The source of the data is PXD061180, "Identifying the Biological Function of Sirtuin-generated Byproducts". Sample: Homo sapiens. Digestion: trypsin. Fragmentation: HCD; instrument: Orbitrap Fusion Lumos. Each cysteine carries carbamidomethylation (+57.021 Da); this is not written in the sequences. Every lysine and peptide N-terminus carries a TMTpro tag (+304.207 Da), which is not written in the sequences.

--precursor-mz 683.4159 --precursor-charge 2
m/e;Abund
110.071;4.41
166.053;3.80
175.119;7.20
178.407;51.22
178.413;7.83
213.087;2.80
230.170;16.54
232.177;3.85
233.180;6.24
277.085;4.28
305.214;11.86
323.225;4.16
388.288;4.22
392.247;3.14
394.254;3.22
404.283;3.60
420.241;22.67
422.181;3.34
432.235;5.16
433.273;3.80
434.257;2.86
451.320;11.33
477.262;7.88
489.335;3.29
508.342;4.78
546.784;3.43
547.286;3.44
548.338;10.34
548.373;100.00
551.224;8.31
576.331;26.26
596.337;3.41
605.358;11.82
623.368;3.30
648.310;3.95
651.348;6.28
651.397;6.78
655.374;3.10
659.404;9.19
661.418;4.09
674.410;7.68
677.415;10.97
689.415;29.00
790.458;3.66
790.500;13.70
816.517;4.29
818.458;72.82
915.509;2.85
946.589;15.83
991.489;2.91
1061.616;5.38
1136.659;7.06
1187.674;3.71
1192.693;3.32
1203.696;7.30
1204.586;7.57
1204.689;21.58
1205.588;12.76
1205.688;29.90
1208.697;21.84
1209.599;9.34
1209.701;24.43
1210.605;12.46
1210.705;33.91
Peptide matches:
- DGVLEPK	99%
Mods: only the fixed ones; Chemical formula: C49[13C]14H106N10[15N]4O18; Theoretical neutral mass: 1364.8161 Da; Precursor error: +0.9 ppm; Intensity explained: 47%; Cleavages seen: 6 of 6; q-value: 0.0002; Protein: RalA-binding protein 1 (RALBP1, Q15311); Precursor neutral mass: 1364.817 Da; Order not shown by the fragments: none
Annotated peaks: whole tag at 305.214 | a1 at 392.247 | b1 at 420.241 | y1 at 451.320 | b2 at 477.262 | a3 at 548.338 | y2 at 548.373 | b3 at 576.331 | y3-H2O at 659.404 | a4 at 661.418 | p-H2O++ at 674.410 | y3 at 677.415 | b4 at 689.415 | a5 at 790.458 | y4 at 790.500 | b5 at 818.458 | b6 at 915.509 | y6 at 946.589